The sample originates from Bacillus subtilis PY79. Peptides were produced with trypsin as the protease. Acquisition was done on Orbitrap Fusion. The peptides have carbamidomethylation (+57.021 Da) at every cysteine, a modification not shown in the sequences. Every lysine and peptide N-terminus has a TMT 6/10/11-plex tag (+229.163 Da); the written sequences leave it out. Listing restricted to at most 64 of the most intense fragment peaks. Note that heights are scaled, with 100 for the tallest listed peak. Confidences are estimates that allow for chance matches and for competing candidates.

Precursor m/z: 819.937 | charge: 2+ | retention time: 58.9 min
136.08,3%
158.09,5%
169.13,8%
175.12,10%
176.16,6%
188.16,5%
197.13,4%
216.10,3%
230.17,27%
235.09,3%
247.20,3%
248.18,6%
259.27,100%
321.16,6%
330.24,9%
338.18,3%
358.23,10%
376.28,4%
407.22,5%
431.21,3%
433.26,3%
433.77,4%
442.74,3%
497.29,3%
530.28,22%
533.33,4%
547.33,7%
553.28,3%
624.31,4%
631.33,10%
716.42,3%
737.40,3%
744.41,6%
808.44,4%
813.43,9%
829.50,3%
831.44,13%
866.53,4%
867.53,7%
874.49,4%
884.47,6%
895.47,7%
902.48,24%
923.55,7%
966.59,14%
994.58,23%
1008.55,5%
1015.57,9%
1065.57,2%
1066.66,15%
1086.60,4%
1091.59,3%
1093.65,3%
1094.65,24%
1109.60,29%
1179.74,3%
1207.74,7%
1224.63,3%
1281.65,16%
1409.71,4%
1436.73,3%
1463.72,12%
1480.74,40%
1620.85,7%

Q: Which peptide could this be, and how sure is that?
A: QGDTLSAIASQYR
P(correct): 0.99

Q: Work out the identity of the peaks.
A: immonium Y at 136.08, y1-NH3 at 158.09, y1 at 175.12, intact tag at 230.17, y2-NH3 at 321.16, a1 at 330.24, y2 at 338.18, b1 at 358.23, b3 at 530.28, y4 at 553.28, y5 at 624.31, b4 at 631.33, a5 at 716.42, y6 at 737.40, b5 at 744.41, y7 at 808.44, b6-H2O at 813.43, b6 at 831.44, a7 at 874.49, b7-H2O at 884.47, y8 at 895.47, b7 at 902.48, y9 at 1008.55, b8 at 1015.57, b9 at 1086.60, y10-H2O at 1091.59, y10 at 1109.60, y11 at 1224.63, y12 at 1281.65

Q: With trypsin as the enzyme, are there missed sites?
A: Missed sites: 0.